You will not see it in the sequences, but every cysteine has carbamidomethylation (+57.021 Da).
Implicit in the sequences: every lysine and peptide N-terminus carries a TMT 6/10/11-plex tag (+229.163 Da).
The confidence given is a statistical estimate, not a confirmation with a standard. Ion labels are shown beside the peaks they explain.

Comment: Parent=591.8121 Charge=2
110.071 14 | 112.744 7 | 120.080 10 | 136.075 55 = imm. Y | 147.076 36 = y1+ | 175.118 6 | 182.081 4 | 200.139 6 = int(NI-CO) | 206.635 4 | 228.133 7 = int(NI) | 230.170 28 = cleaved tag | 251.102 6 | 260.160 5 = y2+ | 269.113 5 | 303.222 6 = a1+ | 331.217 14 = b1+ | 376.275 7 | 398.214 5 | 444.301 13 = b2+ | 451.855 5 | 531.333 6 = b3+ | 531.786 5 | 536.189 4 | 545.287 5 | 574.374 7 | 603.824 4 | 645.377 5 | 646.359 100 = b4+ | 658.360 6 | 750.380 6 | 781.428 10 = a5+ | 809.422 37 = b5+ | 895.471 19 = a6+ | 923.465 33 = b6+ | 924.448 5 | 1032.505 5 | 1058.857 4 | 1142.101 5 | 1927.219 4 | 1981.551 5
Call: TLSDYNIQ [0.99]
Formula: C49[13C]4H84N11[15N]O18; Intensity explained: 73%; Bond coverage: 7 of 7; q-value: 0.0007; Peptide ends: one end was not made by the enzyme; Order not fixed by the main ion series: none

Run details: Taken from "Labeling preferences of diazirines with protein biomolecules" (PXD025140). The sample material stems from Homo sapiens. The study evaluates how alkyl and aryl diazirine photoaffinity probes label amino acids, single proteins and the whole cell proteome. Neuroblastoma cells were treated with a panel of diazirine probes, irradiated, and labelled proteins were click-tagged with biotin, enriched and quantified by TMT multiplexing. The sample: strain: SK-N-SH; material: cells; extract: streptavidin enrichment of probe-labelled proteins, tryptic peptides; fraction: fraction 2. The proteins underwent trypsin digestion. Which instrument and fragmentation? Orbitrap Fusion and HCD.